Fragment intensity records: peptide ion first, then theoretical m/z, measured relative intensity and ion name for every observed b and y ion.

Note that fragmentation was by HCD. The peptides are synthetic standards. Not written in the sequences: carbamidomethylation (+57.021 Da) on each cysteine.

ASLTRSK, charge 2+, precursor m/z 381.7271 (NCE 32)
147.113 : 0.09 y1
159.076 : 0.23 b2
234.145 : 0.04 y2
246.150 : 0.02 y4++
302.692 : 0.25 y5++
346.208 : 0.37 y6++
390.246 : 0.08 y3
491.294 : 1.00 y4
529.309 : 0.02 b5
604.378 : 0.79 y5
616.341 : 0.02 b6
691.410 : 0.48 y6

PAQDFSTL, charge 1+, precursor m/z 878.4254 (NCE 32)
169.097 : 0.23 b2
233.150 : 0.06 y2
297.156 : 0.64 b3
412.183 : 1.00 b4
467.250 : 0.02 y4
559.251 : 0.28 b5
646.283 : 0.12 b6
710.336 : 0.03 y6
747.331 : 0.05 b7

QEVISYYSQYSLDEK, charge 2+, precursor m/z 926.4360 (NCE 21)
147.113 : 0.05 y1
258.108 : 0.38 b2
276.155 : 0.14 y2
357.177 : 0.68 b3
391.182 : 0.19 y3
470.261 : 0.37 b4
504.266 : 0.09 y4
557.293 : 0.15 b5
591.298 : 0.26 y5
648.293 : 0.01 y10++
691.809 : 0.03 y11++
720.356 : 0.09 b6
748.351 : 0.10 y12++
754.362 : 0.22 y6
797.885 : 0.04 y13++
882.420 : 0.12 y7
883.420 : 0.11 b7
969.452 : 0.55 y8
970.452 : 0.17 b8
1098.510 : 0.03 b9
1132.516 : 0.69 y9
1261.573 : 0.04 b10
1295.579 : 0.41 y10
1348.606 : 0.02 b11
1382.611 : 1.00 y11
1461.690 : 0.01 b12
1495.695 : 0.47 y12
1576.717 : 0.04 b13
1594.764 : 0.21 y13
1705.759 : 0.01 b14

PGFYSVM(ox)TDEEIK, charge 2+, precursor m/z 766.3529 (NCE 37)
147.113 : 0.20 y1
155.081 : 1.00 b2
260.197 : 0.20 y2
302.150 : 0.63 b3
389.239 : 0.07 y3
465.213 : 0.09 b4
518.282 : 0.19 y4
552.245 : 0.07 b5
633.309 : 0.15 y5
651.314 : 0.03 b6
734.357 : 0.19 y6
798.349 : 0.02 b7
881.392 : 0.11 y7
980.461 : 0.04 y8
1014.424 : 0.03 b9
1067.493 : 0.11 y9
1230.556 : 0.05 y10
1434.646 : 0.02 y12

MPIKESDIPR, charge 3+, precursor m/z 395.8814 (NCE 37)
136.589 : 0.04 y2++
175.119 : 0.71 y1
272.172 : 0.94 y2
342.185 : 0.02 b3
385.256 : 1.00 y3
422.730 : 0.18 y7++
479.272 : 0.02 y8++
500.283 : 0.12 y4
587.315 : 0.56 y5
686.354 : 0.03 b6
716.357 : 0.82 y6
844.452 : 0.70 y7
957.536 : 0.15 y8

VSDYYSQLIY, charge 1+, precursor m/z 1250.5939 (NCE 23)
465.198 : 0.03 b4
536.308 : 0.05 y4
623.340 : 0.05 y5
628.261 : 0.10 b5
715.293 : 0.03 b6
786.403 : 0.03 y6
843.352 : 0.29 b7
949.467 : 0.01 y7
956.436 : 1.00 b8
1069.520 : 0.75 b9

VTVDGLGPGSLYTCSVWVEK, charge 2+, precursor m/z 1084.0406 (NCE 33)
147.113 : 0.19 y1
201.123 : 0.50 b2
276.155 : 0.43 y2
375.224 : 0.41 y3
415.219 : 0.14 b4
472.240 : 0.16 b5
561.303 : 1.00 y4
585.324 : 0.08 b6
642.346 : 0.10 b7
660.372 : 0.15 y5
686.334 : 0.02 y11++
747.404 : 0.26 y6
763.371 : 0.40 y13++
791.882 : 0.27 y14++
883.452 : 0.02 b10
907.434 : 0.39 y7
1008.482 : 0.68 y8
1171.545 : 0.74 y9
1284.629 : 0.28 y10
1371.661 : 0.20 y11
1428.683 : 0.12 y12
1507.710 : 0.03 b15
1525.736 : 0.72 y13
1582.757 : 0.71 y14
1695.841 : 0.02 y15
1752.863 : 0.02 y16

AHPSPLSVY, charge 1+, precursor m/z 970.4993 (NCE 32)
182.081 : 0.04 y1
209.103 : 1.00 b2
281.150 : 0.03 y2
306.156 : 0.10 b3
368.182 : 0.07 y3
393.188 : 0.46 b4
481.266 : 0.03 y4
490.241 : 0.03 b5
578.318 : 0.92 y5
603.325 : 0.10 b6
665.350 : 0.08 y6
690.357 : 0.10 b7
762.403 : 0.73 y7
789.425 : 0.16 b8
899.462 : 0.07 y8

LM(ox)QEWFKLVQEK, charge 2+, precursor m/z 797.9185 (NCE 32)
147.113 : 0.45 y1
261.127 : 0.96 b2
276.155 : 0.57 y2
389.185 : 0.43 b3
404.214 : 0.67 y3
490.239 : 0.10 b7++
503.282 : 0.80 y4
518.228 : 0.43 b4
539.308 : 0.08 y8++
596.315 : 0.02 b9++
603.830 : 0.08 y9++
616.366 : 0.84 y5
667.859 : 0.37 y10++
704.307 : 0.10 b5
724.866 : 0.04 b11++
741.376 : 0.45 y11++
744.461 : 0.75 y6
851.376 : 0.16 b6
891.530 : 0.98 y7
979.471 : 0.10 b7
1077.609 : 1.00 y8
1092.555 : 0.24 b8
1191.623 : 0.16 b9
1206.652 : 0.57 y9
1319.682 : 0.04 b10
1334.710 : 0.53 y10

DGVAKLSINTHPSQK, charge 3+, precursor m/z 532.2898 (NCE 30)
147.113 : 0.17 y1
173.056 : 0.11 b2
272.124 : 0.39 b3
298.661 : 0.11 y5++
343.161 : 0.11 b4
349.185 : 0.06 y6++
362.203 : 0.11 y3
406.206 : 0.11 y7++
449.753 : 0.11 b9++
459.256 : 1.00 y4
506.265 : 0.22 y9++
562.807 : 0.33 y10++
568.807 : 0.17 b11++
584.340 : 0.11 b6
596.315 : 0.17 y5
626.854 : 0.33 y11++
660.849 : 0.06 b13++
662.373 : 0.72 y12++
671.372 : 0.17 b7
697.363 : 0.11 y6
711.907 : 0.06 y13++
724.878 : 0.11 b14++
784.456 : 0.06 b8
811.406 : 0.17 y7
898.499 : 0.11 b9
999.547 : 0.11 b10
1011.522 : 0.06 y9

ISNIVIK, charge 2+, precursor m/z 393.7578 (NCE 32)
147.113 : 0.33 y1
201.123 : 0.17 b2
260.197 : 0.36 y2
315.166 : 0.87 b3
359.265 : 0.27 y3
428.250 : 0.06 b4
472.349 : 0.10 y4
527.319 : 0.08 b5
586.392 : 0.20 y5
673.424 : 1.00 y6

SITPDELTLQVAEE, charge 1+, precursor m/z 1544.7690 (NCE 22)
575.267 : 0.29 y5
688.351 : 0.21 y6
756.377 : 0.38 b7
789.399 : 0.40 y7
857.425 : 0.29 b8
970.509 : 0.88 b9
1098.568 : 0.98 b10
1197.636 : 1.00 b11
1243.605 : 0.52 y11
1268.673 : 0.36 b12

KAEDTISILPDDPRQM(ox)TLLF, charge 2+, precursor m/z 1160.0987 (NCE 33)
200.139 : 0.03 b2
329.182 : 0.10 b3
444.209 : 0.21 b4
545.257 : 0.10 b5
640.337 : 0.13 y5
658.341 : 0.22 b6
745.373 : 0.15 b7
840.434 : 0.16 b15++
858.457 : 0.27 b8
971.541 : 0.27 b9
1021.017 : 0.03 b18++
1021.550 : 1.00 y8
1077.559 : 0.01 b19++
1136.577 : 0.03 y9
1298.647 : 0.09 b12
1348.657 : 0.13 y11
1461.741 : 0.04 y12

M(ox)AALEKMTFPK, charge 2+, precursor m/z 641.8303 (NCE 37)
147.113 : 0.36 y1
219.080 : 0.66 b2
244.166 : 1.00 y2
290.117 : 0.45 b3
391.234 : 0.17 y3
403.201 : 0.06 b4
492.282 : 0.10 y4
497.276 : 0.03 y8++
532.244 : 0.06 b5
532.794 : 0.05 y9++
568.313 : 0.04 y10++
623.322 : 0.15 y5
751.417 : 0.20 y6
880.460 : 0.21 y7
892.427 : 0.07 b8
993.544 : 0.17 y8
1064.581 : 0.16 y9
1135.618 : 0.04 y10